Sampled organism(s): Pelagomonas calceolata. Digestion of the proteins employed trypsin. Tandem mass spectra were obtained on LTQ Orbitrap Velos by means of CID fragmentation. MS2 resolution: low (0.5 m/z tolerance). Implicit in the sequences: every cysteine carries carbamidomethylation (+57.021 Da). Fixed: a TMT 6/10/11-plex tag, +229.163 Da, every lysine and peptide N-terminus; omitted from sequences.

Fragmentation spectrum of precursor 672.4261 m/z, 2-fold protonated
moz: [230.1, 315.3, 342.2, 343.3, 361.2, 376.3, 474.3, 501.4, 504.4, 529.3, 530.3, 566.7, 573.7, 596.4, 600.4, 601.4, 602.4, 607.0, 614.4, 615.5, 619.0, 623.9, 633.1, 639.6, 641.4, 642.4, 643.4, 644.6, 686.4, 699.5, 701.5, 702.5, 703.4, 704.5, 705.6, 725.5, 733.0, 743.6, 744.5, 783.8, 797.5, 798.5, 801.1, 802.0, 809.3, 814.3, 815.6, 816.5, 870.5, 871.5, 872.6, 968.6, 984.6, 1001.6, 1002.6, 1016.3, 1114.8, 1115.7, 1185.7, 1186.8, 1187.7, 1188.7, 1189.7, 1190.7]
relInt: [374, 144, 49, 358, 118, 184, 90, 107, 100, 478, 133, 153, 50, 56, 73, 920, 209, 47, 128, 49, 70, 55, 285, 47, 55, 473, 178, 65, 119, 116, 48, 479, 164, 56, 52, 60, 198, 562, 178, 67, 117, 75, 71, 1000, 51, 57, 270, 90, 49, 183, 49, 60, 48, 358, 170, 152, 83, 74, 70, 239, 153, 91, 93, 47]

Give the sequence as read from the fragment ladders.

The 2+ precursor ion, m/z 672.4261, has neutral mass 1342.838 Da.

y-ion series, C-terminus onward, starting at 19.018 (water plus a proton):
y1 376.3: +357.3 = K(+229.16)
y2 504.4: +128.1 = Q
y3 601.4: +97.0 = P
y4 702.5: +101.1 = T
y5 815.6: +113.1 = L/I
y6 1001.6: +186.0 = W
Going from the last y ion to the whole peptide (MH+): 342.2 = L/I with the terminal +229.16

b series (read from the N-terminus; start 1.007, a proton):
b1 343.3: +342.3 = L/I with the terminal +229.16
b2 529.3: +186.0 = W
b3 642.4: +113.1 = L/I
b4 743.6: +101.2 = T
b6 968.6: +225.0 = a gap, perhaps P + Q
The last b ion falls 357.2 short of MH+ minus water, which corresponds to K(+229.16)

The peptide that matches is LWITPQK, with a calculated mass of 1342.838 Da. Note that the steps do not separate L from I.

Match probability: 0.99
Peak labels: 601.4 -> y3, 743.6 -> b4, 702.5 -> y4, 529.3 -> b2, 642.4 -> b3, 343.3 -> b1, 1001.6 -> y6, 815.6 -> y5, 602.4 -> y3 iso1, 376.3 -> y1, 744.5 -> b4 iso1, 643.4 -> b3 iso1, 1002.6 -> y6 iso1, 703.4 -> y4 iso1, 315.3 -> a1, 530.3 -> b2 iso1, 614.4 -> a3, 797.5 -> y5-H2O, 501.4 -> a2, 504.4 -> y2, 816.5 -> y5 iso1, 968.6 -> b6, 725.5 -> b4-H2O, 984.6 -> y6-NH3